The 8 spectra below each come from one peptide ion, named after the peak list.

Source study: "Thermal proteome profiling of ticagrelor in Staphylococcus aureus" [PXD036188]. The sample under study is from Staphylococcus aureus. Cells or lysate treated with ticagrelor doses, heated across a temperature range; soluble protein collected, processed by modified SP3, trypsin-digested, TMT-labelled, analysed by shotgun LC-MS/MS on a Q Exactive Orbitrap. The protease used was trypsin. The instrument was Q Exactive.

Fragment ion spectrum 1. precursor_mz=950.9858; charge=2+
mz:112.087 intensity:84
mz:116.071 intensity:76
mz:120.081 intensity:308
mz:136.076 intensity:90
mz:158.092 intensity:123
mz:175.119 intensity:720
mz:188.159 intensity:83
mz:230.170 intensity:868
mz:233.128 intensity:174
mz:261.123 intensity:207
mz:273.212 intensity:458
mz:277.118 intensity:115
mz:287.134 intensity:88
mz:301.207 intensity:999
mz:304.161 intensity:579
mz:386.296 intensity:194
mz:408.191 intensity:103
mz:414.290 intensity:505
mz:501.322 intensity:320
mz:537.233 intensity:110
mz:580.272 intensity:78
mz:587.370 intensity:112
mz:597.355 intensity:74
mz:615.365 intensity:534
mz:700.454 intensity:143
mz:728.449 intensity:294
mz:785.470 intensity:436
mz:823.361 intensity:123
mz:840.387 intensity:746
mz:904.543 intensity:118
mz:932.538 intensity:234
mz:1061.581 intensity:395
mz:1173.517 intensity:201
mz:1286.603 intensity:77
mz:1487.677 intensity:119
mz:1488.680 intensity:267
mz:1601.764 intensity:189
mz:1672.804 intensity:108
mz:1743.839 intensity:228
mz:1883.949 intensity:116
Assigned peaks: {"112.087": "immonium R-NH3", "120.081": "immonium F", "136.076": "immonium Y", "158.092": "y1-NH3", "175.119": "y1", "230.170": "cleaved tag", "233.128": "internal PY-CO", "261.123": "internal PY", "273.212": "a1", "277.118": "internal FE", "287.134": "y2-NH3", "301.207": "b1", "304.161": "y2", "386.296": "a2", "408.191": "internal PYF", "414.290": "b2", "501.322": "b3", "537.233": "internal FEPY", "580.272": "y4", "587.370": "a4", "597.355": "b4-H2O", "615.365": "b4", "700.454": "a5", "728.449": "b5", "785.470": "b6", "823.361": "y6-NH3", "840.387": "y6", "904.543": "a7", "932.538": "b7", "1061.581": "b8", "1173.517": "y9", "1286.603": "y10", "1487.677": "y12"}
Putative IDs: {"[TMT6plex]-ALSNLGFEPYFEER": "99%"}
Calculated mass: 1899.9570 Da
Explained intensity: 90%

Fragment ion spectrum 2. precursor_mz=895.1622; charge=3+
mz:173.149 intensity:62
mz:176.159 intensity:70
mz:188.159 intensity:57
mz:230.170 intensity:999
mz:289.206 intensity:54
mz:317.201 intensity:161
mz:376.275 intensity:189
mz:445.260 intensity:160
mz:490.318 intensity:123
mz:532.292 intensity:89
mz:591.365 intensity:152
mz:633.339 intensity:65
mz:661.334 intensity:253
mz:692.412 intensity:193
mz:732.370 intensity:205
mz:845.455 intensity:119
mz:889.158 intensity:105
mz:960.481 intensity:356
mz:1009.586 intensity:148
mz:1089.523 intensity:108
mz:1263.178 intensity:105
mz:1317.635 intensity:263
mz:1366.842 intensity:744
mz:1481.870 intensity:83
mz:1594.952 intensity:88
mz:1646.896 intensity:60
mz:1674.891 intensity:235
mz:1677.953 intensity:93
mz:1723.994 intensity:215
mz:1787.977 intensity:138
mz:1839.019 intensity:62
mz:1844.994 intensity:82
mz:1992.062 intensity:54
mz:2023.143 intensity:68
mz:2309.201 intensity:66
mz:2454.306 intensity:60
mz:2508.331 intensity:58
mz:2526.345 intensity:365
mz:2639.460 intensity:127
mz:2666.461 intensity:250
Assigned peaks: {"230.170": "cleaved tag", "289.206": "a1", "317.201": "b1", "376.275": "y1", "445.260": "b2", "490.318": "y2", "532.292": "b3", "591.365": "y3", "633.339": "a4", "661.334": "b4", "692.412": "y4", "732.370": "b5", "845.455": "b6", "889.158": "parent-H2O 3+", "960.481": "b7", "1009.586": "y7", "1089.523": "b8", "1317.635": "b10", "1366.842": "y8", "1481.870": "y9", "1594.952": "y10", "1646.896": "a11", "1674.891": "b11", "1723.994": "y11", "1787.977": "b12", "1839.019": "y12", "1844.994": "b13", "1992.062": "b14", "2023.143": "y14"}
Putative IDs: {"[TMT6plex]-SQSEALDELDK[TMT6plex]LGFTTNK[TMT6plex]": "99%"}
Calculated mass: 2682.4685 Da
Explained intensity: 81%

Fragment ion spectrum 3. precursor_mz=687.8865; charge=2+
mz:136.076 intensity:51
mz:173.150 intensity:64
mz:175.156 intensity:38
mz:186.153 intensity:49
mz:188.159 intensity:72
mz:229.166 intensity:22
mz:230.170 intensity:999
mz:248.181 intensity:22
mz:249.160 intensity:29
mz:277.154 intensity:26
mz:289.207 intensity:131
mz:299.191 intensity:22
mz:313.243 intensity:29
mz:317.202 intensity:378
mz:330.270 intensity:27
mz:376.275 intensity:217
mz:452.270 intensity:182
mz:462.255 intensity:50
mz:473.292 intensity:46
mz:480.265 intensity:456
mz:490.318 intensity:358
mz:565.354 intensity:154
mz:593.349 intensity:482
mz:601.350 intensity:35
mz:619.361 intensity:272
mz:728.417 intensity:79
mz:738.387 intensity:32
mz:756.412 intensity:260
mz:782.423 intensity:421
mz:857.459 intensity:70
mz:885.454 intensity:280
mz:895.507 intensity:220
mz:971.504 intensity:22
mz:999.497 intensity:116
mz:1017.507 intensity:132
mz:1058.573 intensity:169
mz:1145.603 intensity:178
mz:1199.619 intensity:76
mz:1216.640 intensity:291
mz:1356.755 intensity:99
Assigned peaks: {"136.076": "immonium Y", "230.170": "cleaved tag", "249.160": "internal YL-CO", "277.154": "internal YL", "289.207": "a1", "317.202": "b1", "376.275": "y1", "452.270": "a2", "462.255": "b2-H2O", "473.292": "y2-NH3", "480.265": "b2", "490.318": "y2", "565.354": "a3", "593.349": "b3", "601.350": "y3-H2O", "619.361": "y3", "728.417": "a4", "756.412": "b4", "782.423": "y4", "857.459": "a5", "885.454": "b5", "895.507": "y5", "971.504": "a6", "999.497": "b6", "1058.573": "y6"}
Putative IDs: {"[TMT6plex]-SYLYENK[TMT6plex]": "99%"}
Calculated mass: 1373.7597 Da
Explained intensity: 83%

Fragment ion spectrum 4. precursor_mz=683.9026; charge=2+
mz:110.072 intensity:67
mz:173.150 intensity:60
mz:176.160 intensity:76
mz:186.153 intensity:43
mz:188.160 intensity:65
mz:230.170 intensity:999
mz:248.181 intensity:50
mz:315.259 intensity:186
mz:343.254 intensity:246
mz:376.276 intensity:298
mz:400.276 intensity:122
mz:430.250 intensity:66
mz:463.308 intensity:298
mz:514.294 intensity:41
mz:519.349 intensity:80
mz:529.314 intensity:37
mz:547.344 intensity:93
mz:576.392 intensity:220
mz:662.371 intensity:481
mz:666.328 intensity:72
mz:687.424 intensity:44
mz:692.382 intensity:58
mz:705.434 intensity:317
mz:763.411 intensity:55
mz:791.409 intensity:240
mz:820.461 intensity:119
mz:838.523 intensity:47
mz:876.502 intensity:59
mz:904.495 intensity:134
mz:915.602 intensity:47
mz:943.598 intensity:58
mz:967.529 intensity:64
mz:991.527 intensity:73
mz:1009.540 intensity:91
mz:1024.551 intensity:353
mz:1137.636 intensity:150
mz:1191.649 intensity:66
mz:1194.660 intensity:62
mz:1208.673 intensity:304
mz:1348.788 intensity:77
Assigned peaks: {"230.170": "cleaved tag", "315.259": "a1", "343.254": "b1", "376.276": "y1", "400.276": "b2", "463.308": "y2", "519.349": "a3", "547.344": "b3", "576.392": "y3", "662.371": "b4", "687.424": "y4-H2O", "705.434": "y4", "791.409": "b5", "820.461": "y5", "876.502": "a6", "904.495": "b6", "967.529": "y6", "991.527": "b7", "1024.551": "y7"}
Putative IDs: {"[TMT6plex]-LGFDELSK[TMT6plex]": "99%"}
Calculated mass: 1365.7910 Da
Explained intensity: 74%
Protein match: tRNA(Ile)-lysidine synthase (tilS, Q99W94)
Protein positions: 141-148

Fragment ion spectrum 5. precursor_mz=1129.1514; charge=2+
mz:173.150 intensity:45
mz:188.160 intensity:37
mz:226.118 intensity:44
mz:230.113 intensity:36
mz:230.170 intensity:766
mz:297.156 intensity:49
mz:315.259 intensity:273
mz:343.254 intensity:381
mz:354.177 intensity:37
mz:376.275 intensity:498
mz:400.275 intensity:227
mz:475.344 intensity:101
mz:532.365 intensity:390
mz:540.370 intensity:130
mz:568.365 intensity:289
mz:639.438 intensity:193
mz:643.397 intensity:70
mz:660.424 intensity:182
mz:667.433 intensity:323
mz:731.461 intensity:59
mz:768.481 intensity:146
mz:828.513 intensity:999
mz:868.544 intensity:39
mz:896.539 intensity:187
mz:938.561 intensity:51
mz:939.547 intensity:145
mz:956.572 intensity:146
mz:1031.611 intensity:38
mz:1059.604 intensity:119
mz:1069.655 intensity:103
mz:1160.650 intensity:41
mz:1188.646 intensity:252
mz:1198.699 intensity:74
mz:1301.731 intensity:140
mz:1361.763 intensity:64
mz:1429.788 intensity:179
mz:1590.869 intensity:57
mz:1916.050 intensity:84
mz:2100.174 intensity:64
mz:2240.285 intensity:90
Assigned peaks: {"226.118": "internal QP", "230.113": "internal TQ", "230.170": "cleaved tag", "297.156": "internal QPA", "315.259": "a1", "343.254": "b1", "354.177": "internal PAQG", "376.275": "y1", "400.275": "b2", "475.344": "y2", "532.365": "y3", "540.370": "a4", "568.365": "b4", "639.438": "a5", "643.397": "y4-NH3", "660.424": "y4", "667.433": "b5", "731.461": "y5", "768.481": "b6", "828.513": "y6", "868.544": "a7", "896.539": "b7", "939.547": "y7-NH3", "956.572": "y7", "1031.611": "a8", "1059.604": "b8", "1069.655": "y8", "1160.650": "a9", "1188.646": "b9", "1198.699": "y9", "1301.731": "b10", "1361.763": "y10", "1429.788": "b11", "1590.869": "y12"}
Putative IDs: {"[TMT6plex]-IGPAVTQYEIQPAQGVK[TMT6plex]": "99%"}
Calculated mass: 2256.2884 Da
Explained intensity: 95%
Protein match: DNA translocase FtsK (ftsK, P64164)
Protein positions: 367-383

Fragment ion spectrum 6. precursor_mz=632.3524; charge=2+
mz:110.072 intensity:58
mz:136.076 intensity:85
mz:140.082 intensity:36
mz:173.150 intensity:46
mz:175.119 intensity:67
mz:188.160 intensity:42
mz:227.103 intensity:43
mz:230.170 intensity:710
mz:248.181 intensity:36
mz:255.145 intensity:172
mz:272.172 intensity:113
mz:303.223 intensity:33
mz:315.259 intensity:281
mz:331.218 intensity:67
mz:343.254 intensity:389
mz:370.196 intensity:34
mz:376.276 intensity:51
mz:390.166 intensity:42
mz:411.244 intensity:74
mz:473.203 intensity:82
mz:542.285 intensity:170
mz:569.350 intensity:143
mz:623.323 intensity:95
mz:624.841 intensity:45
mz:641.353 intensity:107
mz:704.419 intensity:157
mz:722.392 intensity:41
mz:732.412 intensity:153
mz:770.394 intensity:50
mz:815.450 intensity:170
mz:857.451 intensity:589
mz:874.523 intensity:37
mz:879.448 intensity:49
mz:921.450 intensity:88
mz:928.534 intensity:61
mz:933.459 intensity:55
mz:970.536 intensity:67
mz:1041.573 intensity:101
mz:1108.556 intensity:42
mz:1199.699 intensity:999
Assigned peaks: {"136.076": "immonium Y", "175.119": "y1", "230.170": "cleaved tag", "255.145": "y2-NH3", "272.172": "y2", "315.259": "a1", "343.254": "b1", "390.166": "internal PEY", "569.350": "b3", "704.419": "a4", "732.412": "b4", "815.450": "b5-CH4SO", "857.451": "y7-CH4SO", "879.448": "b5", "921.450": "y7", "928.534": "b6-CH4SO"}
Putative IDs: {"[TMT6plex]-LPEYM[Oxidation]IPR": "99%"}
Calculated mass: 1262.6896 Da
Explained intensity: 58%

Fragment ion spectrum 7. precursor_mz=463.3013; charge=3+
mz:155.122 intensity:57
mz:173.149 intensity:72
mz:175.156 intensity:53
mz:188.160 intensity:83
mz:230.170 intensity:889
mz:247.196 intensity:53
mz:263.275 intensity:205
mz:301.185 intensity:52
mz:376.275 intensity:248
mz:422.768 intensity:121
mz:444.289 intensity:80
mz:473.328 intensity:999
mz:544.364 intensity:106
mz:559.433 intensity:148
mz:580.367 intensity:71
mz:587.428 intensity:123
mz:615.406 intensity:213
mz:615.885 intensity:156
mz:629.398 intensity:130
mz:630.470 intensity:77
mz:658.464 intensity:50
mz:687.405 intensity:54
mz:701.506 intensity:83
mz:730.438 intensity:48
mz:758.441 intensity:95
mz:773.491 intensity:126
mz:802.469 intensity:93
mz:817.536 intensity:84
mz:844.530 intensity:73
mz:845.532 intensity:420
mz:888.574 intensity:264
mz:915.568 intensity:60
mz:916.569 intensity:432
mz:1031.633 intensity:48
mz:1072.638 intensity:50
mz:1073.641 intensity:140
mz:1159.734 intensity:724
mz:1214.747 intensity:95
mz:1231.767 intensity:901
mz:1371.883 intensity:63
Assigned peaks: {"230.170": "cleaved tag", "376.275": "y1", "422.768": "b4 2+", "473.328": "y2", "544.364": "y3", "559.433": "a1", "587.428": "b1", "615.406": "y4", "630.470": "a2", "658.464": "b2", "773.491": "b3", "844.530": "b4", "915.568": "b5"}
Putative IDs: {"[TMT6plex]-K[TMT6plex]ADAAPK[TMT6plex]": "99%"}
Calculated mass: 1386.8803 Da
Explained intensity: 41%
Protein match: Large ribosomal subunit protein uL3 (rplC, P60448)
Protein positions: 79-85

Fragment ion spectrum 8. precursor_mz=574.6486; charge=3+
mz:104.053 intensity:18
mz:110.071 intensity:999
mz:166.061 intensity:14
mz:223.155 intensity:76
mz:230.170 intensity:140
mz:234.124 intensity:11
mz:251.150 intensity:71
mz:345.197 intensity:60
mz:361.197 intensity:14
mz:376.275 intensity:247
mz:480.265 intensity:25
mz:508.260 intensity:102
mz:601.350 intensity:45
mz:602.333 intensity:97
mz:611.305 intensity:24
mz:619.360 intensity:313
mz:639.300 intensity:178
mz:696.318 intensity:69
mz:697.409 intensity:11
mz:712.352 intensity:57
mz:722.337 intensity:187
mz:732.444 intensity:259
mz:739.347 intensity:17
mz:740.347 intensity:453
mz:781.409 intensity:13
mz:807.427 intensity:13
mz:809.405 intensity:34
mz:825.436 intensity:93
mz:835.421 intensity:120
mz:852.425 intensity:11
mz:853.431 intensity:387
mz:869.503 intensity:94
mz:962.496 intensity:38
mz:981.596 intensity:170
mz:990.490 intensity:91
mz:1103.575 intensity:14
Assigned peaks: {"104.053": "immonium M", "110.071": "immonium H", "223.155": "internal LH-CO", "230.170": "cleaved tag", "251.150": "internal LH", "345.197": "b1", "376.275": "y1", "480.265": "a2", "508.260": "b2", "601.350": "y3-H2O", "602.333": "y3-NH3", "611.305": "a3", "619.360": "y3", "639.300": "b3", "712.352": "a4", "722.337": "b4-H2O", "732.444": "y4", "740.347": "b4", "825.436": "a5", "835.421": "b5-H2O", "853.431": "b5", "869.503": "y5", "962.496": "a6", "990.490": "b6", "1103.575": "b7"}
Putative IDs: {"[TMT6plex]-DYMTLHLQDK[TMT6plex]": "99%"}
Calculated mass: 1720.9224 Da
Explained intensity: 92%